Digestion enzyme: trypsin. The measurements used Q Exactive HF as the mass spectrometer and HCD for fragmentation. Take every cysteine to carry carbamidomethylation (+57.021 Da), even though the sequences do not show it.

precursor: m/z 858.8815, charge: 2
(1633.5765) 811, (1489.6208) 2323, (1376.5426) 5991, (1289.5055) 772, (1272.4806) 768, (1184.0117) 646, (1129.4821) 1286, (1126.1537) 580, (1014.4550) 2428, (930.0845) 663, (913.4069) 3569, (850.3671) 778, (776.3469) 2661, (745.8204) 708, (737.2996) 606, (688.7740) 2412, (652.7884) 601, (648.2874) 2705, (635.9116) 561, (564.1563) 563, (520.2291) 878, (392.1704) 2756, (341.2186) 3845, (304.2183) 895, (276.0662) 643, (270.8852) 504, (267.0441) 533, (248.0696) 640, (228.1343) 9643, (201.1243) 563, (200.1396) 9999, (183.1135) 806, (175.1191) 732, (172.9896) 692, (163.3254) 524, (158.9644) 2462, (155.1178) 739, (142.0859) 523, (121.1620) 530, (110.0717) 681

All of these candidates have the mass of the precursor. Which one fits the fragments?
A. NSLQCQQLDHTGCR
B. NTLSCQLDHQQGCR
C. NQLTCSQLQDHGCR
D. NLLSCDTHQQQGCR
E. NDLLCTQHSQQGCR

(D)
Compare the matched b and y ions: 2 for A, 4 for B, 2 for C, 14 for D and 4 for E.

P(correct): 0.99
Fragment assignments:
200.1396 → a2
228.1343 → b2
1376.5426 → y11
341.2186 → b3
913.4069 → y7
392.1704 → y3
648.2874 → y5
776.3469 → y6
1014.4550 → y8
688.7740 → y11^2
1489.6208 → y12
1129.4821 → y9
520.2291 → y4
183.1135 → internal LS-H2O
850.3671 → parent-NH3^2
1289.5055 → y10
1272.4806 → y10-NH3
175.1191 → y1
110.0717 → H immonium
276.0662 → internal CD
248.0696 → internal SC
201.1243 → internal LS